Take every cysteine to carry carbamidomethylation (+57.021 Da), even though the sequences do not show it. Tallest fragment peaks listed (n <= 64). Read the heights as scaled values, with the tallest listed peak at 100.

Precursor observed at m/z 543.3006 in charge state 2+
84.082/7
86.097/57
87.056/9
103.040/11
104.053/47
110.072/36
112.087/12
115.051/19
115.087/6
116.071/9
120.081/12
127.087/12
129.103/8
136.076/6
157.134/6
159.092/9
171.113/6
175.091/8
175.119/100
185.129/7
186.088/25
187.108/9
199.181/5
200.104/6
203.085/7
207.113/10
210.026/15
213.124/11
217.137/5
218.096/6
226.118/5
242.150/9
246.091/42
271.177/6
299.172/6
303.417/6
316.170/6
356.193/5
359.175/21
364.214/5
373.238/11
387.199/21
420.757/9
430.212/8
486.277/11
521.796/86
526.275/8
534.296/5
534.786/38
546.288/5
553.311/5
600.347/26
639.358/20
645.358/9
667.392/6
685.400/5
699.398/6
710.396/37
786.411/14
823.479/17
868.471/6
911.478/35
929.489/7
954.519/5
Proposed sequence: [+43.0058]-AMLALRPDR [0.85]
Mods: carbamylation on the N-terminus
Chemical formula: C45H80N16O13S
Share of listed intensity explained: 56%
Bonds covered: 6 of 8
Protein: Aconitate hydratase A (acnA, A0A0S4KU51)
Residues: 52-60
Measured neutral mass: 1084.587 Da
Order not fixed by the main ion series: L5-R6, P7-D8
Fragment annotation: [(86.097, "immonium L/I"), (87.056, "a1"), (104.053, "immonium M"), (112.087, "immonium R-NH3"), (115.051, "b1"), (157.134, "int(LA-CO)"), (175.119, "y1"), (185.129, "int(LA)"), (218.096, "a2"), (246.091, "b2"), (316.170, "int(MLA)"), (359.175, "b3"), (364.214, "y6++"), (387.199, "y3"), (420.757, "y7++"), (430.212, "b4"), (486.277, "y8++"), (526.275, "y4-NH3"), (534.296, "prec-H2O++"), (534.786, "prec-NH3++"), (639.358, "y5-NH3"), (699.398, "b6"), (710.396, "y6-NH3"), (823.479, "y7-NH3"), (911.478, "b8"), (954.519, "y8-NH3")]

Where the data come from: This one is from Candidatus Nitrospira inopinata. Protein digestion was performed with trypsin. Spectra were recorded on Q Exactive HF using HCD fragmentation.